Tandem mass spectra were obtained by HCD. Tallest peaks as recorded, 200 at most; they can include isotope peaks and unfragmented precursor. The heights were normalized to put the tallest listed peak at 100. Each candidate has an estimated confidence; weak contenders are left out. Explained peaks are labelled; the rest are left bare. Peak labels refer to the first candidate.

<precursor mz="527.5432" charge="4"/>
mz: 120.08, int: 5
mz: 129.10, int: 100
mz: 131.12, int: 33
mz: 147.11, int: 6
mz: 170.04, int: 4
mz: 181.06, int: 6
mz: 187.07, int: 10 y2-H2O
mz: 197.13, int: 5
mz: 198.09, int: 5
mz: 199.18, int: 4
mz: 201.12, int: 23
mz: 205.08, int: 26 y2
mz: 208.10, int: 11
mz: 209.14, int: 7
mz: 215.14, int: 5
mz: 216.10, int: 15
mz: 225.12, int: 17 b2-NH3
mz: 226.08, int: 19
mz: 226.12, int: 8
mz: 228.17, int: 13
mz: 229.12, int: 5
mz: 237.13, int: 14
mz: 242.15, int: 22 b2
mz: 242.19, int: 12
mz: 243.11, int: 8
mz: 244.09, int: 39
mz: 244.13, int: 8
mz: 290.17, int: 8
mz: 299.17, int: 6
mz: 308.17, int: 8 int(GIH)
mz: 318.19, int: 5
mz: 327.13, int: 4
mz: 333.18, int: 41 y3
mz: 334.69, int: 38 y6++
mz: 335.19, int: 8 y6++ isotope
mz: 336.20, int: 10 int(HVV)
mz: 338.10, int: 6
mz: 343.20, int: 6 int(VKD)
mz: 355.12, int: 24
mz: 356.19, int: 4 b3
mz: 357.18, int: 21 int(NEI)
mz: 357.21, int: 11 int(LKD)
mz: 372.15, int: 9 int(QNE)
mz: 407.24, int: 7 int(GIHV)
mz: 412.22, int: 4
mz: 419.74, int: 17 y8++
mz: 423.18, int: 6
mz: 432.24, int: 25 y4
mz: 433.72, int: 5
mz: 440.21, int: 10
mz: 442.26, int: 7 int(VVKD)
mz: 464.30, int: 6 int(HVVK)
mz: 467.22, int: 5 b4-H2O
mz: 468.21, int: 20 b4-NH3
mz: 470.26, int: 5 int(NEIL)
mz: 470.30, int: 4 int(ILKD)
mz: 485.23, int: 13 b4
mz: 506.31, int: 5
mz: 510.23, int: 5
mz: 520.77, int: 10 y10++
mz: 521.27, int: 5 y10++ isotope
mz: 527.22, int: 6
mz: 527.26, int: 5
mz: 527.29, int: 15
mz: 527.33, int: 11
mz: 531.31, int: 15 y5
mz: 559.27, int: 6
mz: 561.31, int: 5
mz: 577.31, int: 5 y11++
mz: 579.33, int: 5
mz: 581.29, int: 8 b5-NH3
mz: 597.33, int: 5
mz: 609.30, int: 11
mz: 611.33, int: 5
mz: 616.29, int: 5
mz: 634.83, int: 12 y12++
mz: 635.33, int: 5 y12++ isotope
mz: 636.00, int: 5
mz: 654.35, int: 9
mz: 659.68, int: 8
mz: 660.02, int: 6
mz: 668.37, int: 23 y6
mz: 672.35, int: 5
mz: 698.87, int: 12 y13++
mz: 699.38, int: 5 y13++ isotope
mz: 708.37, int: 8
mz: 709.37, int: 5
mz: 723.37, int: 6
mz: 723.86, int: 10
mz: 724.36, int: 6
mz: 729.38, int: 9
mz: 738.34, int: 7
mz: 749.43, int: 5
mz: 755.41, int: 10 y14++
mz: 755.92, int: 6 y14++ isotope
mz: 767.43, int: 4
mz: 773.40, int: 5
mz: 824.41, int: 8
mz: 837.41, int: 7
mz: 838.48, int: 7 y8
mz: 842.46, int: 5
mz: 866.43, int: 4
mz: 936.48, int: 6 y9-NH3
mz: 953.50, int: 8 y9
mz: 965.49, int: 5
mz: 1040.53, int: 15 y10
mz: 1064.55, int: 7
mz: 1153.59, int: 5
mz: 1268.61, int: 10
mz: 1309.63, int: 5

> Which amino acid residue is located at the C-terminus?
The residue is alanine (A).

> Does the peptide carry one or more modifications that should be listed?
Modifications to report: none.

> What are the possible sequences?
LQNEILKDLSDGIHVVKDA - confident, 99%

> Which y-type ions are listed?
y2, y3, y4, y5, y6, y8, y9, y10, y11, y12, y13 and y14.

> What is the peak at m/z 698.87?
The peak at m/z 698.87 comes from y13++, that is, the last 13 residues (KDLSDGIHVVKDA), charge 2+.